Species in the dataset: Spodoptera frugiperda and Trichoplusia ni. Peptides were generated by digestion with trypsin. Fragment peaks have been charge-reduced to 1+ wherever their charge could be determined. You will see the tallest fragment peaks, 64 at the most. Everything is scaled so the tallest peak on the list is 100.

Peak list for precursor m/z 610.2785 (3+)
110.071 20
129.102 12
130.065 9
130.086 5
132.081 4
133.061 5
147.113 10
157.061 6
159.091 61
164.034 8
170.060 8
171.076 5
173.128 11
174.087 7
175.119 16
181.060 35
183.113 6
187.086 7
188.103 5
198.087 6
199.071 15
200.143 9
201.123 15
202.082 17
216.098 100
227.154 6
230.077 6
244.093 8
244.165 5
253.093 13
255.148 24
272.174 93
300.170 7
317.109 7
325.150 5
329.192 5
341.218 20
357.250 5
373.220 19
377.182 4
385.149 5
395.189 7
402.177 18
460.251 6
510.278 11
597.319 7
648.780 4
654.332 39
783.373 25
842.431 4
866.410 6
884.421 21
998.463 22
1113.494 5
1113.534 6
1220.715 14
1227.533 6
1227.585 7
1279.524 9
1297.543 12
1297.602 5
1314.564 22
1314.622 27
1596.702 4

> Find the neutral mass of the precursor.
Neutral mass: 1827.814 Da; formula: (m/z − 1.00728) × 3.

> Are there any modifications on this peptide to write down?
No, nothing to report.

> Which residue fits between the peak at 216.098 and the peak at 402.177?
The interval measures 186.079 and matches tryptophan (W), residue mass 186.079.

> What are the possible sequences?
SQWISNDNTEGSHTPR
How sure: 0.99
Close rivals: nothing close

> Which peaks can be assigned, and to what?
imm H (110.071) | imm W (159.091) | IS-CO internal (173.128) | SN-CO internal (174.087) | y1 (175.119) | IS-H2O internal (183.113) | a2 (188.103) | b2-H2O (198.087) | b2-NH3 (199.071) | IS internal (201.123) | SN internal (202.082) | b2 (216.098) | ND internal (230.077) | y2-NH3 (255.148) | y2 (272.174) | WI internal (300.170) | SND internal (317.109) | y3 (373.220) | b3-NH3 (385.149) | b3 (402.177) | y4 (510.278) | y12-H2O++ (648.780) | y6 (654.332) | y7 (783.373) | y8-H2O (866.410) | y8 (884.421) | y9 (998.463) | y10 (1113.494) | y11 (1227.533) | y12-NH3 (1297.543) | y12 (1314.564) | y14-NH3 (1596.702)

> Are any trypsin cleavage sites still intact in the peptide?
The peptide contains none.

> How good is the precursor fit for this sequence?
Using the theoretical m/z of 610.2785, one obtains an error of 0.0 ppm.

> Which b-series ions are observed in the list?
b2 and b3.

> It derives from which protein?
Uncharacterized protein LOC118269000 isoform X1 (LOC118269000, A0A9R0D4E8, Spodoptera frugiperda), residues 541 to 556 (other genes whose proteins hold it: 1).